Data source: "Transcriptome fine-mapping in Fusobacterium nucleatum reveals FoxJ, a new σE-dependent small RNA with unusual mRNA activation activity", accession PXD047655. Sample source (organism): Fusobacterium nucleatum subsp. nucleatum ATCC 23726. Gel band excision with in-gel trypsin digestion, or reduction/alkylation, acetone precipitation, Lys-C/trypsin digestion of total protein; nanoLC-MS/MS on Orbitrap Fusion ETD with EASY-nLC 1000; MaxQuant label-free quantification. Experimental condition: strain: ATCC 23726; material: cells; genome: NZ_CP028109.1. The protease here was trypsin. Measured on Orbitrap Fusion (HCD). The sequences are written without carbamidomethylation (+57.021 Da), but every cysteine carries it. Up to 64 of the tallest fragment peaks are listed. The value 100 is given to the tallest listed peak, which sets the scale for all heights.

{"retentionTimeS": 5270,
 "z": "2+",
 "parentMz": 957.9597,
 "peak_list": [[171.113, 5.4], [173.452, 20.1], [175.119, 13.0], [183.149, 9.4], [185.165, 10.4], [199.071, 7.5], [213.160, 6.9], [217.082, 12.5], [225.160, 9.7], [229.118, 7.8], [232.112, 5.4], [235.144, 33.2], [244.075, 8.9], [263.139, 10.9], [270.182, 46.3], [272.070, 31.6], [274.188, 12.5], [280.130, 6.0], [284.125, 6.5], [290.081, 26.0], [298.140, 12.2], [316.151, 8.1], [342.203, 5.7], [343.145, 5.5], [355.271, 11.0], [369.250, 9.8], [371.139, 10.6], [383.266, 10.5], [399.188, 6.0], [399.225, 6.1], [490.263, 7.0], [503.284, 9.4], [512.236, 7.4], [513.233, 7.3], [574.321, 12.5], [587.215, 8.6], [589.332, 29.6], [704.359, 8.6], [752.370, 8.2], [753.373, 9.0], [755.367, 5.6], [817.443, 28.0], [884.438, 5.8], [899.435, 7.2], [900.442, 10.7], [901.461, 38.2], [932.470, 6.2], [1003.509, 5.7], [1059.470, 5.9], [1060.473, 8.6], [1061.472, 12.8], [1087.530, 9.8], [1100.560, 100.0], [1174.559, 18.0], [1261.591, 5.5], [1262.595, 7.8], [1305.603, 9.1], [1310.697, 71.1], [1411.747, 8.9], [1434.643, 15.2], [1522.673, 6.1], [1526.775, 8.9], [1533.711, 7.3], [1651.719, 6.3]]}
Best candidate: ECVDTPIPADIDVSEVR (confidence 0.99)
Formula: C80H131N21O31S | Monoisotopic mass: 1913.9041 Da | Cleavages seen: 13 of 16 | Neutral mass: 1913.905 Da
Fragment ions:
175.119	y1
274.188	y2
490.263	y4
589.332	y5
704.359	y6
817.443	y7
932.470	y8
1003.509	y9
1100.560	y10
1310.697	y12
1411.747	y13
1526.775	y14
290.081	b2
884.438	y16-H2O 2+
272.070	b2-H2O
371.139	b3-H2O
587.215	b5-H2O
199.071	DT-H2O internal
217.082	DT internal
229.118	DI internal
284.125	PAD internal
298.140	VDT-H2O internal
316.151	VDT internal
512.236	PADID internal
Likely co-fragmented peptide: LGVIVEMSGEPTEANLEK/2 at m/z 958.49, with b2 171.113, b3 270.182, b4 383.266, y4 503.284, y5 574.321, y8 901.461, y10 1087.530, y11 1174.559, y12 1305.603, y13 1434.643, y14 1533.711